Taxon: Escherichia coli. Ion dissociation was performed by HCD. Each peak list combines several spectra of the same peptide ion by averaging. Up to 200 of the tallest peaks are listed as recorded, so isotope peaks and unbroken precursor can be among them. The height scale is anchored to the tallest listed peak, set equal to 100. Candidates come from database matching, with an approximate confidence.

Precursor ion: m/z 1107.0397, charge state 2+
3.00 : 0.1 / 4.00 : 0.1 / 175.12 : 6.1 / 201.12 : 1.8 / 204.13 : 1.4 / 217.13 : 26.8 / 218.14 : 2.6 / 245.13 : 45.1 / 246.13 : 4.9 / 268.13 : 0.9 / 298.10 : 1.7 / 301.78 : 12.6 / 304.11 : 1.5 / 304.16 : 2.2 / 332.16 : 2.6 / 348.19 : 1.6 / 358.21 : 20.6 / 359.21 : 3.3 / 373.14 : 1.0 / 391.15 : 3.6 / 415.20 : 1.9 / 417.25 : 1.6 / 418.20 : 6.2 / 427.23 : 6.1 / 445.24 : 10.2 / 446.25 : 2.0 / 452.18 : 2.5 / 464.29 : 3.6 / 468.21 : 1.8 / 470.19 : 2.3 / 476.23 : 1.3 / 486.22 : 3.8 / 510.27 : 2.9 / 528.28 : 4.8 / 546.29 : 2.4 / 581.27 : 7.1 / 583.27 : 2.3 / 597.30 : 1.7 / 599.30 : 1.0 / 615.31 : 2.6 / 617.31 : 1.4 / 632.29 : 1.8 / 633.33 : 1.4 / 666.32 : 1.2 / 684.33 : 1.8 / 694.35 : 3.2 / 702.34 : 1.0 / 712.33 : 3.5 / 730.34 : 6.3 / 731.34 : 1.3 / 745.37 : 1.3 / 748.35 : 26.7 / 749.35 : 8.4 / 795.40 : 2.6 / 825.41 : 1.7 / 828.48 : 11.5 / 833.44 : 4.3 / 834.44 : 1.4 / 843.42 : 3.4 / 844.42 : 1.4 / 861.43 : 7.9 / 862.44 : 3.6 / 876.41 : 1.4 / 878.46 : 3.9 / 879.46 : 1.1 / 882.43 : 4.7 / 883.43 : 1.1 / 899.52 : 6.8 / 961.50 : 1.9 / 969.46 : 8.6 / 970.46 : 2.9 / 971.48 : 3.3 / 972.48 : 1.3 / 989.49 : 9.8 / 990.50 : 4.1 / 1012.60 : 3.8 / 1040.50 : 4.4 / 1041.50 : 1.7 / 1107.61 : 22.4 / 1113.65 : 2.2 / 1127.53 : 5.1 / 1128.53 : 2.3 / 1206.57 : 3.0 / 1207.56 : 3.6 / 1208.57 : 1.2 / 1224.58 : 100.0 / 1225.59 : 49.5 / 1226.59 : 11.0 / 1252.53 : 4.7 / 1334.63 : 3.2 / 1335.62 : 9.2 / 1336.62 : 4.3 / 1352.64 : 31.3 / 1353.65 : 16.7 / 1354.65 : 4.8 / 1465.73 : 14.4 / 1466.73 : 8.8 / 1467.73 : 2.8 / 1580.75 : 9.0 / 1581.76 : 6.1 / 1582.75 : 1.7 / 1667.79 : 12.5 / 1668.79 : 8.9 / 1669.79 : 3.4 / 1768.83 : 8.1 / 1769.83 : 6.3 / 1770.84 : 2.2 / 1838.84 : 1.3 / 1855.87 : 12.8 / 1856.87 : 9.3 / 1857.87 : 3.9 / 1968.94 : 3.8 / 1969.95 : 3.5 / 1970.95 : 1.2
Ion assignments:
  175.12 y1
  304.16 y2
  418.20 y3
  581.27 y4
  694.35 y5
  795.40 y6
  882.43 y7
  969.46 y8
  1040.50 y9
  1127.53 y10
  1224.58 y11
  1352.64 y12
  1465.73 y13
  1580.75 y14
  1667.79 y15
  1768.83 y16
  1855.87 y17
  1968.94 y18
  245.13 b2
  358.21 b3
  445.24 b4
  546.29 b5
  633.33 b6
  748.35 b7
  861.43 b8
  989.49 b9
  1206.57 y11-H2O
  1207.56 y11-NH3
  1334.63 y12-H2O
  1335.62 y12-NH3
  876.41 y16-NH3^2+
  1838.84 y17-NH3
  427.23 b4-H2O
  528.28 b5-H2O
  615.31 b6-H2O
  730.34 b7-H2O
  843.42 b8-H2O
  971.48 b9-H2O
  217.13 a2
  417.25 a4
  833.44 a8
  961.50 a9
  201.12 LS internal
  304.11 TSD internal
  348.19 FLS internal
  391.15 STSD internal
  218.14 a2 iso1
  246.13 b2 iso1
  359.21 b3 iso1
  446.25 b4 iso1
  731.34 b7-H2O iso1
  749.35 b7 iso1
  834.44 a8 iso1
  844.42 b8-H2O iso1
  862.44 b8 iso1
  883.43 y7 iso1
  970.46 y8 iso1
  972.48 b9-H2O iso1
  990.50 b9 iso1
  1041.50 y9 iso1
  1128.53 y10 iso1
  1208.57 y11-NH3 iso1
  1225.59 y11 iso1
  1226.59 y11 iso2
  1336.62 y12-NH3 iso1
  1353.65 y12 iso1
  1354.65 y12 iso2
  1466.73 y13 iso1
  1467.73 y13 iso2
  1581.76 y14 iso1
  1582.75 y14 iso2
  1668.79 y15 iso1
  1669.79 y15 iso2
  1769.83 y16 iso1
  1770.84 y16 iso2
  1856.87 y17 iso1
  1857.87 y17 iso2
  1969.95 y18 iso1
  1970.95 y18 iso2
First choice: PFLSTSDIQPSASSTLYNER [99%]
Modifications: none; Molecular formula: C96H149N25O35